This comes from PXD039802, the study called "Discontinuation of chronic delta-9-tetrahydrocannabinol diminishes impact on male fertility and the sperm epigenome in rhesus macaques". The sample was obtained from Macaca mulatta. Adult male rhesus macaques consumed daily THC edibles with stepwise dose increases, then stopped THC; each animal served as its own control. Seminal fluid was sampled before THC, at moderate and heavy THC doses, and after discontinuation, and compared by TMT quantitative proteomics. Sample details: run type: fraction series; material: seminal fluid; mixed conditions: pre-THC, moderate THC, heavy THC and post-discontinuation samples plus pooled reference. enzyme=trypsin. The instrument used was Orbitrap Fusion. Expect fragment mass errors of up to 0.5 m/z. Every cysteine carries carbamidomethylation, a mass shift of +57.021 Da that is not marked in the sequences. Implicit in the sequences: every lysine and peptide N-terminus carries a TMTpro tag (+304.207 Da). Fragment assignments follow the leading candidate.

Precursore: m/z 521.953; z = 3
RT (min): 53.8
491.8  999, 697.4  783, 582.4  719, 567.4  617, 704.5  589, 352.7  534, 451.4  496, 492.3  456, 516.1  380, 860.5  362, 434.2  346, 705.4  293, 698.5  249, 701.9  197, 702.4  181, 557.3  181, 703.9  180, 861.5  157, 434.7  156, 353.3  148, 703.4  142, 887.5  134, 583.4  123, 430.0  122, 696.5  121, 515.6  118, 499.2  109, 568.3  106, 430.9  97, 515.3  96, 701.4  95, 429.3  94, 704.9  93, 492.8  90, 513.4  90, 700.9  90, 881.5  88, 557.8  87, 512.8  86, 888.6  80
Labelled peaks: 451.4 [y1 +K]; 582.4 [y2 +M]; 697.4 [y3 +D]; 860.5 [y4 +Y]; 499.2 [y5^2+ +H]; 567.4 [b2 +VY]; 704.5 [b3 +H]; 352.7 [b3^2+]; 434.2 [b4^2+ +Y]; 491.8 [b5^2+ +D]; 557.3 [b6^2+ +M]; 516.1 [p-H2O^3+]; 568.3 [b2 13C]; 583.4 [y2 13C]; 698.5 [y3 13C]; 861.5 [y4 13C]
Call: VYHYDMK - confident
Intensity explained: 67%
Backbone bonds with an ion: 5 of 6
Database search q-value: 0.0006
Neutral mass: 1562.837 Da
Stretches of unproven order: V1-Y2